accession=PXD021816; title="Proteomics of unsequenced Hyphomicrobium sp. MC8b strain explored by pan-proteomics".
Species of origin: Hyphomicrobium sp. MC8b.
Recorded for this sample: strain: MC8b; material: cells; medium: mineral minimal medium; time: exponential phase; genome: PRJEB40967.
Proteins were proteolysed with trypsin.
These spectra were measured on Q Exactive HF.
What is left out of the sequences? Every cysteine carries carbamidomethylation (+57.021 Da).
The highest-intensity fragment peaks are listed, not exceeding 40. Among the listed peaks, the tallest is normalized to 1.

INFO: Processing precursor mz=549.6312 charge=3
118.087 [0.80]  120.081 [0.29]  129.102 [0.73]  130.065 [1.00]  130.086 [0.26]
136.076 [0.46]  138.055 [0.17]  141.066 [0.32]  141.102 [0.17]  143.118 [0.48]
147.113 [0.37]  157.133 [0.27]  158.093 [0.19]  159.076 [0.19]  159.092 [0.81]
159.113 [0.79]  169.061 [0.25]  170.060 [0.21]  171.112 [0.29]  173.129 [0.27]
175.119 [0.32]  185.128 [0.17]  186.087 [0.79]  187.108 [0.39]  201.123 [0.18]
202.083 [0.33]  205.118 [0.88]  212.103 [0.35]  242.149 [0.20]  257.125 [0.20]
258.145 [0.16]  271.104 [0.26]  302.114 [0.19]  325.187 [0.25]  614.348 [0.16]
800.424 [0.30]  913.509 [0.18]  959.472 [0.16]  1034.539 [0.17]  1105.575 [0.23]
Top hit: KKLEDWINSSVAASV
Posterior probability: 90%
PTMs: none | Elemental formula: C73H119N19O24 | Precursor error: +2.6 ppm | Intensity explained: 32% | Cleavages seen: 6 of 14 | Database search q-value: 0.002 | Observed mass: 1645.872 Da | Order taken from the database: L3-D5, N8-A13
Fragment matches:
205.118 → y2
159.092 → imm. W
118.087 → y1
129.102 → b2(2+)
187.108 → y2-18
800.424 → b6
242.149 → int. VAA
913.509 → b7
614.348 → b5
258.145 → y3-18